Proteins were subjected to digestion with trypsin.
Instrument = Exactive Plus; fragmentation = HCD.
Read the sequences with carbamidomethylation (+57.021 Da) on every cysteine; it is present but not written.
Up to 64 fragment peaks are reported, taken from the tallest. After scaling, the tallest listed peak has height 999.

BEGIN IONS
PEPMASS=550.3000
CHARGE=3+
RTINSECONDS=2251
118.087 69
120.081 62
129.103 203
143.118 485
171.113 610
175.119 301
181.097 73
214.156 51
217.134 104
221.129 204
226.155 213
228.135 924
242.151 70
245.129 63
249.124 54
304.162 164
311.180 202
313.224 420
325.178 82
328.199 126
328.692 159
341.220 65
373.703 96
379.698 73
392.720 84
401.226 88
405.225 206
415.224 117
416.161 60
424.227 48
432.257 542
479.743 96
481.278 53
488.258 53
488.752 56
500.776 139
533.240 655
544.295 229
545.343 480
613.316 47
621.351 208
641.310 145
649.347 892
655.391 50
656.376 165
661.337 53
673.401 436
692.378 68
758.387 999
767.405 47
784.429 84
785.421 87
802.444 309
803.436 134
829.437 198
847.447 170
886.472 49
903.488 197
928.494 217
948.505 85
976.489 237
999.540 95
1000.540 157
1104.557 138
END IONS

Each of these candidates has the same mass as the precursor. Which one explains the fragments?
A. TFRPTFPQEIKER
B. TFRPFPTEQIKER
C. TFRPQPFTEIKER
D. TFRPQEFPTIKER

TFRPFPTEQIKER (B). Ion matches (b and y): 11 for A, 19 for B, 8 for C and 7 for D.

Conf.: 99%
Marked peaks: 649.35 -> b(5), 432.26 -> y(3), 545.34 -> y(4), 673.40 -> y(5), 802.44 -> y(6), 175.12 -> y(1), 976.49 -> b(8), 544.30 -> p-H2O+++, 621.35 -> a(5), 405.23 -> b(3), 221.13 -> a(2), 829.44 -> b(7)-H2O, 903.49 -> y(7), 847.45 -> b(7), 656.38 -> y(5)-NH3, 304.16 -> y(2), 328.69 -> y(5)-NH3++, 1000.54 -> y(8), 500.78 -> y(8)++, 1104.56 -> b(9), 328.20 -> y(5)-H2O++, 217.13 -> int PF-CO, 373.70 -> b(6)++, 479.74 -> b(8)-H2O++, 785.42 -> y(6)-NH3, 784.43 -> y(6)-H2O, 392.72 -> y(6)-H2O++, 325.18 -> b(5)++, 242.15 -> int QI, 692.38 -> y(11)-NH3++, 245.13 -> int PF, 120.08 -> Imm-F, 488.75 -> b(8)++, 249.12 -> b(2), 214.16 -> int QI-CO, 655.39 -> y(5)-H2O, 886.47 -> y(7)-NH3, 424.23 -> b(7)++
Probable second peptide in the scan: VAGLPKPTGCV [z=2] - 118.09 -> y(1), 171.11 -> b(2), 228.14 -> b(3), 341.22 -> b(4), 533.24 -> y(5), 661.34 -> y(6), 758.39 -> y(7), 928.49 -> y(9)